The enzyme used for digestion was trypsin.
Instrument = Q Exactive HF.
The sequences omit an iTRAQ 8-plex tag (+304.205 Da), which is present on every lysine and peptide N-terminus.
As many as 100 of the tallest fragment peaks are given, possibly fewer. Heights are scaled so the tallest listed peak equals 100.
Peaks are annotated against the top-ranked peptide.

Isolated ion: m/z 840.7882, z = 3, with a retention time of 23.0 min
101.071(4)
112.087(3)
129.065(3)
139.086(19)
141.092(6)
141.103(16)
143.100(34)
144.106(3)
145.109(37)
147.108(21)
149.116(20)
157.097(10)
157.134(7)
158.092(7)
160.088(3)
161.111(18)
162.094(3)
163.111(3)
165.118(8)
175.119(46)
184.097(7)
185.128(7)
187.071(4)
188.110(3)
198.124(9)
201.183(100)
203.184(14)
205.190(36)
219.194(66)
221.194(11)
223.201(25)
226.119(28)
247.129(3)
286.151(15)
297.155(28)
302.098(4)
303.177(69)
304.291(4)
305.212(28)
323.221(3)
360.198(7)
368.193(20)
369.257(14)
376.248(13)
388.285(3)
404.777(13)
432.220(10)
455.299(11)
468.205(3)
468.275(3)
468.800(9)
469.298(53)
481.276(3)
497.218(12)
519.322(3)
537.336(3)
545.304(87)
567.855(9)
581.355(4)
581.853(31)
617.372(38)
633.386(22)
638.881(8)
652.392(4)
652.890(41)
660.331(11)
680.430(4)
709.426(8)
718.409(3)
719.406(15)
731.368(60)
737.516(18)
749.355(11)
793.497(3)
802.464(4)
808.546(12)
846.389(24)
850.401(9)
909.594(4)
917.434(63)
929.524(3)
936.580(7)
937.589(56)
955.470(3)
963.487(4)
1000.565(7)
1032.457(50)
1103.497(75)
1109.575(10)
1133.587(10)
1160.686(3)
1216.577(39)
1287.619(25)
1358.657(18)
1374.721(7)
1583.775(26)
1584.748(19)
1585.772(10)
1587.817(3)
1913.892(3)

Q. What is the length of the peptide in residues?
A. Residues: 18.

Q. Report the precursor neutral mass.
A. Take the m/z, subtract 1.00728, multiply what remains by 3, and you get 2519.343 Da.

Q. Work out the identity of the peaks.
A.
mz,ion
545.304,y4
1103.497,y10
303.177,y2
917.434,y8
731.368,y6
937.589,b3
469.298,b3 2+
1032.457,y9
175.119,y1
652.890,b7 2+
1216.577,y11
617.372,b6 2+
581.853,b5 2+
305.212,whole tag
297.155,int PQA
226.119,int PQ
1583.775,y15
1287.619,y12
846.389,y7
368.193,int PQAA
737.516,b1
1358.657,y13
286.151,y2-NH3
369.257,b1 2+
404.777,b2 2+
808.546,b2
660.331,y5
432.220,y3
1109.575,b16 2+
198.124,int PQ-CO
709.426,b8 2+
157.134,int AL-CO
158.092,y1-NH3
185.128,int AL
101.071,imm Q
302.098,int DAD
187.071,int AD
909.594,a3
802.464,b10 2+
481.276,int PQAAL
112.087,imm R-NH3

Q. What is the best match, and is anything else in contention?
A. KAEPQAALADADADLEQR, probability 99%

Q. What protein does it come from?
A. Charged multivesicular body protein 2A (A0A3Q1HQ43), residues 196 to 213 (other genes whose proteins hold it: 1).

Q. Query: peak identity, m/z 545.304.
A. Ion y4 is the peak at m/z 545.304: the last 4 residues (LEQR), charge 1+.